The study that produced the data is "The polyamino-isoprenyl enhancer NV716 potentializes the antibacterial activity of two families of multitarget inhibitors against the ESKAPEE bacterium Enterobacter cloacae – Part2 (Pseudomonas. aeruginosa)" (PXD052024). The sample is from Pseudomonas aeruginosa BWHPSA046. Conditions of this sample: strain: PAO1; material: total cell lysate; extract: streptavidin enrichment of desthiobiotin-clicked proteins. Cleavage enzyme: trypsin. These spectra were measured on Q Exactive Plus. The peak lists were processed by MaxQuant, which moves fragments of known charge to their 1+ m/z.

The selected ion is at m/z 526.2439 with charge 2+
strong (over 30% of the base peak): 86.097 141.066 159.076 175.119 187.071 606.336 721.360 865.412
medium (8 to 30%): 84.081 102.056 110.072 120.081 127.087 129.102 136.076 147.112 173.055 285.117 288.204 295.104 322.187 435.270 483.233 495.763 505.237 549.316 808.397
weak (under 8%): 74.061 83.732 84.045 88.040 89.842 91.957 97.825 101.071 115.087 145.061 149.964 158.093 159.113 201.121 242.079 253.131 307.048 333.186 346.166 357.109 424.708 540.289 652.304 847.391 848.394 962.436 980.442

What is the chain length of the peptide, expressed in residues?
A total of 10 residues.

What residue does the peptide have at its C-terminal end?
Arginine, R.

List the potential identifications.
* ADGSDGNFIR (0.99)

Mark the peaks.
175.119 is y1 +R | 288.204 is y2 +I | 435.270 is y3 +F | 549.316 is y4 +N | 606.336 is y5 +G | 721.360 is y6 +D | 808.397 is y7 +S | 865.412 is y8 +G | 980.442 is y9 +D | 187.071 is b2 +AD | 158.093 is y1-NH3 | 847.391 is y8-H2O | 848.394 is y8-NH3 | 962.436 is y9-H2O | 159.076 is a2 | 145.061 is internal GS | 173.055 is internal DG | 86.097 is imm L/I | 88.040 is imm D | 120.081 is imm F

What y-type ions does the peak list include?
y1, y2, y3, y4, y5, y6, y7, y8 and y9.